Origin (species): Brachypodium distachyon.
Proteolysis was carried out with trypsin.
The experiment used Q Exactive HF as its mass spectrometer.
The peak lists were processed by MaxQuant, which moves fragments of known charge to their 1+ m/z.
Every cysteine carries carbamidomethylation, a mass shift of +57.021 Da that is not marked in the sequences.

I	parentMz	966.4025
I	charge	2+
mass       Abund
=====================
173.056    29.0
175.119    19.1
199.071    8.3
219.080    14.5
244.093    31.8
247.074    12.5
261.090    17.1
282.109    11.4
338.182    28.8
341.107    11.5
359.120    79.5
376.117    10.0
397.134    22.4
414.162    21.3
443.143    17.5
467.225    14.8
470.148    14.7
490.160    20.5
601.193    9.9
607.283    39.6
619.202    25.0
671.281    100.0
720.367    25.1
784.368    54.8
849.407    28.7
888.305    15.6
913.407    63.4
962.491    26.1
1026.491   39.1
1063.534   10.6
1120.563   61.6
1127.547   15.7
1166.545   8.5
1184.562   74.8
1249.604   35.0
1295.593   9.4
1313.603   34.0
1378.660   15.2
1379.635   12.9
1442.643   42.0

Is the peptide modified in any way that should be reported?
Modified: yes (oxidation on M14).

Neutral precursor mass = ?
1930.790 Da, i.e. (m/z − 1.00728) × 2.

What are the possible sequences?
DGADMEEGTLEIGM[Oxidation]EYR
Conf.: 99%

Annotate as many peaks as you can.
671.281 y5
359.120 b4
1184.562 y10
913.407 y7
1120.563 y10-CH4SO
784.368 y6
1442.643 y12
607.283 y5-CH4SO
1026.491 y8
1249.604 y11-CH4SO
1313.603 y11
244.093 b3
173.056 b2
338.182 y2
849.407 y7-CH4SO
962.491 y8-CH4SO
720.367 y6-CH4SO
619.202 b6
490.160 b5
175.119 y1
261.090 int ME
1127.547 y9
888.305 b9-H2O
467.225 y3
219.080 int DM-CO
247.074 int DM
341.107 b4-H2O
376.117 int DME
601.193 b6-H2O
1295.593 y11-H2O
1166.545 y10-H2O

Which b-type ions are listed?
b2, b3, b4, b5 and b6.

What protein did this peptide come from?
Vacuolar proton pump subunit B (LOC100835507, I1GXV6), residues 6 to 22.

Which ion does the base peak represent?
The peak at m/z 671.281 belongs to y5, i.e. the last 5 residues (GMEYR), charge 1+.

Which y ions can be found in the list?
y1, y2, y3, y5, y6, y7, y8, y9, y10, y11 and y12.